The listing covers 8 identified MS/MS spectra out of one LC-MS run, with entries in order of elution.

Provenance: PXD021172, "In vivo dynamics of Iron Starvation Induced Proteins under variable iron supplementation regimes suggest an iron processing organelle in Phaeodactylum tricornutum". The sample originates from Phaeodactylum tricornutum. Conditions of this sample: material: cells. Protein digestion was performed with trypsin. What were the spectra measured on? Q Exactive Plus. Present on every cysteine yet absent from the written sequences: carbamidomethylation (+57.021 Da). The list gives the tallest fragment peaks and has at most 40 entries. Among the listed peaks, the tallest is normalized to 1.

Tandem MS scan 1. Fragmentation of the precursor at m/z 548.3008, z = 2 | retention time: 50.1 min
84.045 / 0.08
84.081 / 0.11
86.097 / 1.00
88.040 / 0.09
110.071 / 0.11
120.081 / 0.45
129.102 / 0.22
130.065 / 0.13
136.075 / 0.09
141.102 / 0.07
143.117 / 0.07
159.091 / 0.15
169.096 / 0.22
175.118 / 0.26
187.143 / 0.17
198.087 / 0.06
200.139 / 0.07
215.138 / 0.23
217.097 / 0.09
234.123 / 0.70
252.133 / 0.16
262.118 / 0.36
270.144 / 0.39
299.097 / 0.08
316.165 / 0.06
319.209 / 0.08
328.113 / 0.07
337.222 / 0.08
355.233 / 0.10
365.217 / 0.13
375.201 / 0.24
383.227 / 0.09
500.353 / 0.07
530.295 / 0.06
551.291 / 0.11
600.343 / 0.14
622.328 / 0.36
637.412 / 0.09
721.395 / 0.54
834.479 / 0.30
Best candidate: NFIVAASFAR
Confidence: secure, 99%
Mods: none
Formula: C51H78N14O13
Species: Phaeodactylum tricornutum
Residues the ladder does not order: N1-F2, A6-A9
Ion assignments:
84.045 / 0.08 "?"
84.081 / 0.11 "?"
86.097 / 1.00 "imm L/I"
88.040 / 0.09 "?"
110.071 / 0.11 "?"
120.081 / 0.45 "imm F"
129.102 / 0.22 "?"
130.065 / 0.13 "?"
136.075 / 0.09 "?"
141.102 / 0.07 "?"
143.117 / 0.07 "?"
159.091 / 0.15 "?"
169.096 / 0.22 "?"
175.118 / 0.26 "y1"
187.143 / 0.17 "?"
198.087 / 0.06 "?"
200.139 / 0.07 "?"
215.138 / 0.23 "?"
217.097 / 0.09 "?"
234.123 / 0.70 "a2"
252.133 / 0.16 "?"
262.118 / 0.36 "b2"
270.144 / 0.39 "?"
299.097 / 0.08 "?"
316.165 / 0.06 "?"
319.209 / 0.08 "?"
328.113 / 0.07 "?"
337.222 / 0.08 "?"
355.233 / 0.10 "IVAA internal"
365.217 / 0.13 "?"
375.201 / 0.24 "b3"
383.227 / 0.09 "?"
500.353 / 0.07 "?"
530.295 / 0.06 "?"
551.291 / 0.11 "y5"
600.343 / 0.14 "?"
622.328 / 0.36 "y6"
637.412 / 0.09 "?"
721.395 / 0.54 "y7"
834.479 / 0.30 "y8"

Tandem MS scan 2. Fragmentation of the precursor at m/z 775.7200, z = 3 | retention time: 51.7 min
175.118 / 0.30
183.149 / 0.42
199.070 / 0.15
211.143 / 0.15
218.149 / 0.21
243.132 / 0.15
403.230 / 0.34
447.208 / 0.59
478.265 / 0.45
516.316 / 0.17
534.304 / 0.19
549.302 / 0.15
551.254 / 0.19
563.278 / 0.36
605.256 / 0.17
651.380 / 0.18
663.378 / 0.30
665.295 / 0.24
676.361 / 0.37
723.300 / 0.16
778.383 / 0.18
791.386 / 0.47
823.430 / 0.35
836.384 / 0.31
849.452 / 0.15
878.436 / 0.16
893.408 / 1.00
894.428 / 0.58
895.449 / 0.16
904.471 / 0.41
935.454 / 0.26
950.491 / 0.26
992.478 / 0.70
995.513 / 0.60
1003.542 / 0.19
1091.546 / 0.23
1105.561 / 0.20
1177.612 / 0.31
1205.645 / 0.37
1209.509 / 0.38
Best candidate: SAQGSGHPTAAEDIVLDIGETTR
Confidence: probable, 90%
Mods: none
Formula: C96H157N29O38
Species: Phaeodactylum tricornutum
Residues the ladder does not order: S1-D13, G19-T22
Ion assignments:
175.118 / 0.30 "y1"
183.149 / 0.42 "?"
199.070 / 0.15 "?"
211.143 / 0.15 "?"
218.149 / 0.21 "?"
243.132 / 0.15 "?"
403.230 / 0.34 "?"
447.208 / 0.59 "?"
478.265 / 0.45 "?"
516.316 / 0.17 "?"
534.304 / 0.19 "?"
549.302 / 0.15 "?"
551.254 / 0.19 "?"
563.278 / 0.36 "y5"
605.256 / 0.17 "b13^2"
651.380 / 0.18 "?"
663.378 / 0.30 "?"
665.295 / 0.24 "?"
676.361 / 0.37 "y6"
723.300 / 0.16 "?"
778.383 / 0.18 "?"
791.386 / 0.47 "y7"
823.430 / 0.35 "?"
836.384 / 0.31 "?"
849.452 / 0.15 "?"
878.436 / 0.16 "?"
893.408 / 1.00 "?"
894.428 / 0.58 "?"
895.449 / 0.16 "?"
904.471 / 0.41 "y8"
935.454 / 0.26 "?"
950.491 / 0.26 "?"
992.478 / 0.70 "?"
995.513 / 0.60 "?"
1003.542 / 0.19 "y9"
1091.546 / 0.23 "?"
1105.561 / 0.20 "?"
1177.612 / 0.31 "?"
1205.645 / 0.37 "?"
1209.509 / 0.38 "b13"

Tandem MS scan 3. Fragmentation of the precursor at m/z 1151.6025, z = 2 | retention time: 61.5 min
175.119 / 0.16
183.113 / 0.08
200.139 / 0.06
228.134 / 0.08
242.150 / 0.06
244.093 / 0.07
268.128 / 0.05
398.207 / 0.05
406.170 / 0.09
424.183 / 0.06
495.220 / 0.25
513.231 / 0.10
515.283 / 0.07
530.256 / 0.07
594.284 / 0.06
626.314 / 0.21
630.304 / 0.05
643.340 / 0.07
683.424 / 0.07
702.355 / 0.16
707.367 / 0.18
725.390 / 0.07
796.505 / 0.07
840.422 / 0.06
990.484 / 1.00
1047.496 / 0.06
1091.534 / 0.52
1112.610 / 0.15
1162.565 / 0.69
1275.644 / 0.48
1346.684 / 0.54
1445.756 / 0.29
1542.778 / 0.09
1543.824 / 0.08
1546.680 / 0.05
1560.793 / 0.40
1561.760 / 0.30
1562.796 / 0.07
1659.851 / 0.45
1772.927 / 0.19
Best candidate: QVGSSAIVDVAIATPGELSSSASR
Confidence: secure, 99%
Mods: none
Formula: C96H164N28O37
Species: Phaeodactylum tricornutum
Residues the ladder does not order: Q1-V2, G3-A6, P15-E17, S19-S23
Ion assignments:
175.119 / 0.16 "y1"
183.113 / 0.08 "?"
200.139 / 0.06 "a2"
228.134 / 0.08 "b2"
242.150 / 0.06 "?"
244.093 / 0.07 "?"
268.128 / 0.05 "b3-NH3"
398.207 / 0.05 "?"
406.170 / 0.09 "?"
424.183 / 0.06 "?"
495.220 / 0.25 "?"
513.231 / 0.10 "b6-NH3"
515.283 / 0.07 "?"
530.256 / 0.07 "b6"
594.284 / 0.06 "y6"
626.314 / 0.21 "b7-NH3"
630.304 / 0.05 "?"
643.340 / 0.07 "b7"
683.424 / 0.07 "?"
702.355 / 0.16 "?"
707.367 / 0.18 "y7"
725.390 / 0.07 "?"
796.505 / 0.07 "?"
840.422 / 0.06 "?"
990.484 / 1.00 "y10"
1047.496 / 0.06 "?"
1091.534 / 0.52 "y11"
1112.610 / 0.15 "?"
1162.565 / 0.69 "y12"
1275.644 / 0.48 "y13"
1346.684 / 0.54 "y14"
1445.756 / 0.29 "y15"
1542.778 / 0.09 "y16-H2O"
1543.824 / 0.08 "?"
1546.680 / 0.05 "?"
1560.793 / 0.40 "y16"
1561.760 / 0.30 "?"
1562.796 / 0.07 "?"
1659.851 / 0.45 "y17"
1772.927 / 0.19 "y18"

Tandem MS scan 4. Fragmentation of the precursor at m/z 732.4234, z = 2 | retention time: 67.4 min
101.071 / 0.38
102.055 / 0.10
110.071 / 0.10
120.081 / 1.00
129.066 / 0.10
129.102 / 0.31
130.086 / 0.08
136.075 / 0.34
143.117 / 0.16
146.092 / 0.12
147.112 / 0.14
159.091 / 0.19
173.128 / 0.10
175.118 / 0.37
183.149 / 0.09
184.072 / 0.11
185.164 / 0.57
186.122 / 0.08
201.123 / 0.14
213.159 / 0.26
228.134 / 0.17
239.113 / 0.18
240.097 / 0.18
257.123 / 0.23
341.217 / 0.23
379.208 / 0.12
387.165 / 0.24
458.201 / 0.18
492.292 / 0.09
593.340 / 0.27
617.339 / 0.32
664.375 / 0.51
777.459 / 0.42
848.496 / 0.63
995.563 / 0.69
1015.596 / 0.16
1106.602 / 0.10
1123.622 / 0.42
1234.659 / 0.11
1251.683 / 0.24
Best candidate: IVQQFALATLGFR
Confidence: secure, 99%
Mods: none
Formula: C69H110N18O17
Species: Phaeodactylum tricornutum
Residues the ladder does not order: I1-V2, G11-F12
Ion assignments:
101.071 / 0.38 "imm Q"
102.055 / 0.10 "?"
110.071 / 0.10 "?"
120.081 / 1.00 "imm F"
129.066 / 0.10 "?"
129.102 / 0.31 "?"
130.086 / 0.08 "?"
136.075 / 0.34 "?"
143.117 / 0.16 "?"
146.092 / 0.12 "?"
147.112 / 0.14 "?"
159.091 / 0.19 "?"
173.128 / 0.10 "?"
175.118 / 0.37 "y1"
183.149 / 0.09 "?"
184.072 / 0.11 "?"
185.164 / 0.57 "a2"
186.122 / 0.08 "?"
201.123 / 0.14 "?"
213.159 / 0.26 "b2"
228.134 / 0.17 "VQ internal"
239.113 / 0.18 "?"
240.097 / 0.18 "?"
257.123 / 0.23 "QQ internal"
341.217 / 0.23 "b3"
379.208 / 0.12 "y3"
387.165 / 0.24 "?"
458.201 / 0.18 "?"
492.292 / 0.09 "y4"
593.340 / 0.27 "y5"
617.339 / 0.32 "y11-H2O^2"
664.375 / 0.51 "y6"
777.459 / 0.42 "y7"
848.496 / 0.63 "y8"
995.563 / 0.69 "y9"
1015.596 / 0.16 "?"
1106.602 / 0.10 "y10-NH3"
1123.622 / 0.42 "y10"
1234.659 / 0.11 "y11-NH3"
1251.683 / 0.24 "y11"

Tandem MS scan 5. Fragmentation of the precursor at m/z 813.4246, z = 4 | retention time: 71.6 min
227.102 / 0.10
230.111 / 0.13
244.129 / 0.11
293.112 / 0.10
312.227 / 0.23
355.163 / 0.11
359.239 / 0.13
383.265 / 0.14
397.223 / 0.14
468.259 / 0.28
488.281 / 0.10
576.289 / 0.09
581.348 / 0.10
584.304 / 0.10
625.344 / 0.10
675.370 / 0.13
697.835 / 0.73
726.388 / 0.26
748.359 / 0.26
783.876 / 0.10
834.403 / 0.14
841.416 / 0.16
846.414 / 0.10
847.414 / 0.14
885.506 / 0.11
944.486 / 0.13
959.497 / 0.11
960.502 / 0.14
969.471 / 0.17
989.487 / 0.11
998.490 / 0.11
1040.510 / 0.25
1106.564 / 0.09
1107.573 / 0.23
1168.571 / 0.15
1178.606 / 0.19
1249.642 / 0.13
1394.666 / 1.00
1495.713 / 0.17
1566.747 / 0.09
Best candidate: VVIAYEPIWAIGTGLTATPEQAQDTHEAIR
Confidence: secure, 99%
Mods: none
Formula: C146H228N38O46
Species: Phaeodactylum tricornutum
Residues the ladder does not order: V1-I3, Y5-E6, P7-I8, W9-I11, G12-L15, P19-E20, A28-R30
Ion assignments:
227.102 / 0.10 "EP internal"
230.111 / 0.13 "?"
244.129 / 0.11 "?"
293.112 / 0.10 "YE internal"
312.227 / 0.23 "b3"
355.163 / 0.11 "PEQ internal"
359.239 / 0.13 "y3"
383.265 / 0.14 "b4"
397.223 / 0.14 "PIW internal"
468.259 / 0.28 "PIWA internal"
488.281 / 0.10 "y4"
576.289 / 0.09 "?"
581.348 / 0.10 "PIWAI internal"
584.304 / 0.10 "?"
625.344 / 0.10 "y5"
675.370 / 0.13 "b6"
697.835 / 0.73 "y12^2"
726.388 / 0.26 "y6"
748.359 / 0.26 "y13^2"
783.876 / 0.10 "y14^2"
834.403 / 0.14 "y15^2"
841.416 / 0.16 "y7"
846.414 / 0.10 "?"
847.414 / 0.14 "?"
885.506 / 0.11 "b8"
944.486 / 0.13 "?"
959.497 / 0.11 "?"
960.502 / 0.14 "?"
969.471 / 0.17 "y8"
989.487 / 0.11 "y19-H2O^2"
998.490 / 0.11 "y19^2"
1040.510 / 0.25 "y9"
1106.564 / 0.09 "?"
1107.573 / 0.23 "?"
1168.571 / 0.15 "y10"
1178.606 / 0.19 "?"
1249.642 / 0.13 "?"
1394.666 / 1.00 "y12"
1495.713 / 0.17 "y13"
1566.747 / 0.09 "y14"

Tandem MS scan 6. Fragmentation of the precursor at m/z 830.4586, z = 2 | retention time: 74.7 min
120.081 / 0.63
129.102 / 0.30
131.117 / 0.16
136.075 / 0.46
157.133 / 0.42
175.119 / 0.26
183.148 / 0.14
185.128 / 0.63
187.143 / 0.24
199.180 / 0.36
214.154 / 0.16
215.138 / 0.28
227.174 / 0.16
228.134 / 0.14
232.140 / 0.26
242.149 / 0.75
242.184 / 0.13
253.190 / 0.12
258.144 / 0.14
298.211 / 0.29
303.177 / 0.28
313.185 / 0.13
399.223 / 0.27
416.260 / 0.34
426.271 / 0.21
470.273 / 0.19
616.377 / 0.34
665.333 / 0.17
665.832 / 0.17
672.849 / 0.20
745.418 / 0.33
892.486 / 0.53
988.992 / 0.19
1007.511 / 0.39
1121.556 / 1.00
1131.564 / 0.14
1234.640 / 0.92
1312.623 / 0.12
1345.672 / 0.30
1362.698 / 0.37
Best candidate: ALIQLNDFETVLAGR
Confidence: secure, 99%
Mods: none
Formula: C74H122N20O23
Species: Phaeodactylum tricornutum
Residues the ladder does not order: A1-L2, T10-V11
Ion assignments:
120.081 / 0.63 "imm F"
129.102 / 0.30 "?"
131.117 / 0.16 "?"
136.075 / 0.46 "?"
157.133 / 0.42 "a2"
175.119 / 0.26 "y1"
183.148 / 0.14 "?"
185.128 / 0.63 "b2"
187.143 / 0.24 "?"
199.180 / 0.36 "LI-CO internal"
214.154 / 0.16 "IQ-CO internal"
215.138 / 0.28 "?"
227.174 / 0.16 "LI internal"
228.134 / 0.14 "LN internal"
232.140 / 0.26 "y2"
242.149 / 0.75 "IQ internal"
242.184 / 0.13 "?"
253.190 / 0.12 "?"
258.144 / 0.14 "?"
298.211 / 0.29 "b3"
303.177 / 0.28 "y3"
313.185 / 0.13 "?"
399.223 / 0.27 "?"
416.260 / 0.34 "y4"
426.271 / 0.21 "b4"
470.273 / 0.19 "?"
616.377 / 0.34 "y6"
665.333 / 0.17 "?"
665.832 / 0.17 "?"
672.849 / 0.20 "y12-H2O^2"
745.418 / 0.33 "y7"
892.486 / 0.53 "y8"
988.992 / 0.19 "?"
1007.511 / 0.39 "y9"
1121.556 / 1.00 "y10"
1131.564 / 0.14 "?"
1234.640 / 0.92 "y11"
1312.623 / 0.12 "?"
1345.672 / 0.30 "y12-NH3"
1362.698 / 0.37 "y12"

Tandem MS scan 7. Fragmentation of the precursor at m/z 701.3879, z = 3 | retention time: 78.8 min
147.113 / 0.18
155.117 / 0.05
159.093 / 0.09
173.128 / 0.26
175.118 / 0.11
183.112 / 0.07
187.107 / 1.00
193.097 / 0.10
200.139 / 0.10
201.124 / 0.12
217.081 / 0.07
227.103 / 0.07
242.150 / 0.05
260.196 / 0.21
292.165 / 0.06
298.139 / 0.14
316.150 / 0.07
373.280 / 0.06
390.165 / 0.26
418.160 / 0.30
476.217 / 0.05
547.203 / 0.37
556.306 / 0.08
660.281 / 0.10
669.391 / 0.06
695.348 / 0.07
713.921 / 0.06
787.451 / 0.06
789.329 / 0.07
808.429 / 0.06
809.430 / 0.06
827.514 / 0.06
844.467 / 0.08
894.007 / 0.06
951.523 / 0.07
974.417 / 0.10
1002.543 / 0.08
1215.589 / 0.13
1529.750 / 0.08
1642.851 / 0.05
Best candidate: VTDVNFVEELRNEIAILK
Confidence: probable, 90%
Mods: none
Formula: C94H156N24O30
Species: Phaeodactylum tricornutum
Residues the ladder does not order: V1-T2, V7-A15
Ion assignments:
147.113 / 0.18 "y1"
155.117 / 0.05 "?"
159.093 / 0.09 "?"
173.128 / 0.26 "a2"
175.118 / 0.11 "?"
183.112 / 0.07 "b2-H2O"
187.107 / 1.00 "?"
193.097 / 0.10 "?"
200.139 / 0.10 "?"
201.124 / 0.12 "b2"
217.081 / 0.07 "?"
227.103 / 0.07 "?"
242.150 / 0.05 "?"
260.196 / 0.21 "y2"
292.165 / 0.06 "?"
298.139 / 0.14 "b3-H2O"
316.150 / 0.07 "b3"
373.280 / 0.06 "y3"
390.165 / 0.26 "?"
418.160 / 0.30 "?"
476.217 / 0.05 "DVNF internal"
547.203 / 0.37 "?"
556.306 / 0.08 "?"
660.281 / 0.10 "?"
669.391 / 0.06 "?"
695.348 / 0.07 "?"
713.921 / 0.06 "y12^2"
787.451 / 0.06 "y13^2"
789.329 / 0.07 "?"
808.429 / 0.06 "?"
809.430 / 0.06 "?"
827.514 / 0.06 "?"
844.467 / 0.08 "y14^2"
894.007 / 0.06 "y15^2"
951.523 / 0.07 "y16^2"
974.417 / 0.10 "?"
1002.543 / 0.08 "?"
1215.589 / 0.13 "?"
1529.750 / 0.08 "?"
1642.851 / 0.05 "?"

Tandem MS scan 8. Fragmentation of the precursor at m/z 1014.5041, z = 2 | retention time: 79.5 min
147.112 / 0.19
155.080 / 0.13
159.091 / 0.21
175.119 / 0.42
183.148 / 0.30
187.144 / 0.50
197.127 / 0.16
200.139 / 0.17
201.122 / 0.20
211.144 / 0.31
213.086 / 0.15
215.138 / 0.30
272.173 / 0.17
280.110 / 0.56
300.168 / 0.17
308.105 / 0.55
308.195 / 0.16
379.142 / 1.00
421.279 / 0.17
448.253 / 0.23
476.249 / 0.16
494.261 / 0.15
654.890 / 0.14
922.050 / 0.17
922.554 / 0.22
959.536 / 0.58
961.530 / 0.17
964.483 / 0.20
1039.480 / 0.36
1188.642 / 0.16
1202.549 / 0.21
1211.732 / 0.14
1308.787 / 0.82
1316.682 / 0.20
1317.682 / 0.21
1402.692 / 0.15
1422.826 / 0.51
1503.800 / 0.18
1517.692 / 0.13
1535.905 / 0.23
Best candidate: CFAFSVEDIPDSSILSLK
Confidence: probable, 90%
Mods: only the fixed ones
Formula: C91H142N20O30S
Species: Phaeodactylum tricornutum
Residues the ladder does not order: C1-F2, F4-V6, E7-I9, P10-L17
Ion assignments:
147.112 / 0.19 "y1"
155.080 / 0.13 "?"
159.091 / 0.21 "?"
175.119 / 0.42 "?"
183.148 / 0.30 "?"
187.144 / 0.50 "?"
197.127 / 0.16 "?"
200.139 / 0.17 "?"
201.122 / 0.20 "?"
211.144 / 0.31 "?"
213.086 / 0.15 "?"
215.138 / 0.30 "?"
272.173 / 0.17 "?"
280.110 / 0.56 "a2"
300.168 / 0.17 "?"
308.105 / 0.55 "b2"
308.195 / 0.16 "?"
379.142 / 1.00 "b3"
421.279 / 0.17 "?"
448.253 / 0.23 "?"
476.249 / 0.16 "?"
494.261 / 0.15 "?"
654.890 / 0.14 "?"
922.050 / 0.17 "?"
922.554 / 0.22 "?"
959.536 / 0.58 "y9"
961.530 / 0.17 "?"
964.483 / 0.20 "?"
1039.480 / 0.36 "?"
1188.642 / 0.16 "?"
1202.549 / 0.21 "?"
1211.732 / 0.14 "?"
1308.787 / 0.82 "?"
1316.682 / 0.20 "y12"
1317.682 / 0.21 "y12+i"
1402.692 / 0.15 "?"
1422.826 / 0.51 "?"
1503.800 / 0.18 "?"
1517.692 / 0.13 "?"
1535.905 / 0.23 "?"